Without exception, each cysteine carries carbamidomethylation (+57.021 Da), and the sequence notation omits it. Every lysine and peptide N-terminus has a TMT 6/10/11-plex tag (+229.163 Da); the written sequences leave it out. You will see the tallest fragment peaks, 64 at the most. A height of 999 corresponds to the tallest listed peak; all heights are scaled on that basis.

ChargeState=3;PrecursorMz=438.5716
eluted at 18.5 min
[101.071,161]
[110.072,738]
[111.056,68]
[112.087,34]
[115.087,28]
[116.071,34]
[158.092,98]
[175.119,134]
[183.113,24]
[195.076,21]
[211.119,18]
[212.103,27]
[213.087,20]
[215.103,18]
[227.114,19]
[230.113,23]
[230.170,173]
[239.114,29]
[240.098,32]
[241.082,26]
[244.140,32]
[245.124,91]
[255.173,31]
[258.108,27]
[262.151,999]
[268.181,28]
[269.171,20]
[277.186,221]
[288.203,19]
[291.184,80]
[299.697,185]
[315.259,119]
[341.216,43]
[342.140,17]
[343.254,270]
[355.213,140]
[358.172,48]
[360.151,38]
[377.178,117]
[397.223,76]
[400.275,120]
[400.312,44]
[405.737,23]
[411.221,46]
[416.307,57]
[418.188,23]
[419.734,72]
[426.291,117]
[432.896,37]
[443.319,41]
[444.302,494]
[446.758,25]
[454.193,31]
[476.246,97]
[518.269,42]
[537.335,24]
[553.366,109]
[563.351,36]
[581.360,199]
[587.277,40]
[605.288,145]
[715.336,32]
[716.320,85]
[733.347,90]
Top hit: ITHQEVDSR (99%)
Chemical formula: C52[13C]4H93N16[15N]O19
Theoretical neutral mass: 1312.6938 Da
Share of listed intensity explained: 81%
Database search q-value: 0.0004
Protein match: Histone-lysine N-methyltransferase SETD7 (Setd7, A0A8I6A0F7)
Protein's organism: Rattus norvegicus
Measured neutral mass: 1312.693 Da
Residues the ladder does not order: none
Fragment ions:
ion	m/z
imm Q	101.071
imm H	110.072
imm R-NH3	112.087
y1-NH3	158.092
y1	175.119
int. TH-CO	211.119
int. VD	215.103
y4-NH3(2+)	230.113
whole tag	230.170
int. TH	239.114
int. QE-H2O	240.098
y2-H2O	244.140
y2-NH3	245.124
int. QE	258.108
y2	262.151
b3(2+)	291.184
a1	315.259
b1	343.254
b4(2+)	355.213
y6-H2O(2+)	358.172
y3-NH3	360.151
y3	377.178
b5-NH3(2+)	411.221
a2	416.307
b5(2+)	419.734
b2-H2O	426.291
p-NH3(3+)	432.896
b2	444.302
y4	476.246
b7-NH3(2+)	518.269
a3	553.366
b3-H2O	563.351
b3	581.360
y5-H2O	587.277
y5	605.288
y6-H2O	715.336
y6-NH3	716.320
y6	733.347

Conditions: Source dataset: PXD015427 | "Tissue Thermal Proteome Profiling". The sample under study is from Rattus norvegicus. The protease here was trypsin. Recorded with HCD fragmentation (instrument: Q Exactive).